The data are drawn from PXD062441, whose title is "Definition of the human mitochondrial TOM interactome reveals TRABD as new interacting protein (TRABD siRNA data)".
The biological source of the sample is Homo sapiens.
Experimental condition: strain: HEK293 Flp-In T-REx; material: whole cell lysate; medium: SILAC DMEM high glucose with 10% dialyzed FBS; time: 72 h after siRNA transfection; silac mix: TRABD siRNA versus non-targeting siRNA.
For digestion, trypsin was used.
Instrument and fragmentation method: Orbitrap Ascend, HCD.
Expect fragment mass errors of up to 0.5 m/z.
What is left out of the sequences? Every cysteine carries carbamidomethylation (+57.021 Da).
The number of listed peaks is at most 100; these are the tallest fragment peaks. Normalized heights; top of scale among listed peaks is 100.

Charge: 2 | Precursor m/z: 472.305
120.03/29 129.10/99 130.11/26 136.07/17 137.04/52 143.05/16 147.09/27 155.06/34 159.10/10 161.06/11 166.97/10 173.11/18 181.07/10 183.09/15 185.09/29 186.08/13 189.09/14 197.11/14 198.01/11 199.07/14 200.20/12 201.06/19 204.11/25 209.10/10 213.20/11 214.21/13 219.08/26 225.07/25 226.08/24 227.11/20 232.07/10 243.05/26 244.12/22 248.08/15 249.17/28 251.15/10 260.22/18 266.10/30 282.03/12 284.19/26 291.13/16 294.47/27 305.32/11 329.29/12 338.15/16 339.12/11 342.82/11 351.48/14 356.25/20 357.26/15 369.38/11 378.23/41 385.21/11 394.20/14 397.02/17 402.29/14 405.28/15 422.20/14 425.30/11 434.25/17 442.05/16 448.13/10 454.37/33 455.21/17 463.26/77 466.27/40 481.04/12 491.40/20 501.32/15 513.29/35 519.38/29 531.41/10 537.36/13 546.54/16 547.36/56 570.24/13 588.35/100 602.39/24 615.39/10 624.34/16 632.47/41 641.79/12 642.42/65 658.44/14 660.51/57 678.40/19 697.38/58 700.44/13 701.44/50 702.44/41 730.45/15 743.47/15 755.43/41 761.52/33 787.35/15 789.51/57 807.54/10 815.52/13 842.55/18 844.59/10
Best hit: ILGPR[Label:13C(6)15N(4)]LEK[Label:13C(6)15N(2)] (0.98)
Modified residues: a heavy SILAC label on R5 and a heavy SILAC label on K8 | Chemical formula: C30[13C]12H76N6[15N]6O11 | Monoisotopic mass: 942.5981 Da | Share of listed intensity explained: 19% | Backbone bonds with an ion: 2 of 7 | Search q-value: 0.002 | Protein: Thioredoxin, mitochondrial (TXN2, Q99757) | Protein positions: 95-102 | Taxon: Homo sapiens | Neutral mass: 942.595 Da | Order not shown by the fragments: I1-R5, L6-E7
Peaks accounted for: y1-H2O = 137.04 | y1 = 155.06 | b2-H2O = 209.10 | y2 or b3 = 284.19 | prec-H2O^2+ = 463.26 | b5 = 547.36 | b6-H2O = 642.42 | y5 or b6 = 660.51 | y6-NH3 = 700.44 | b7 = 789.51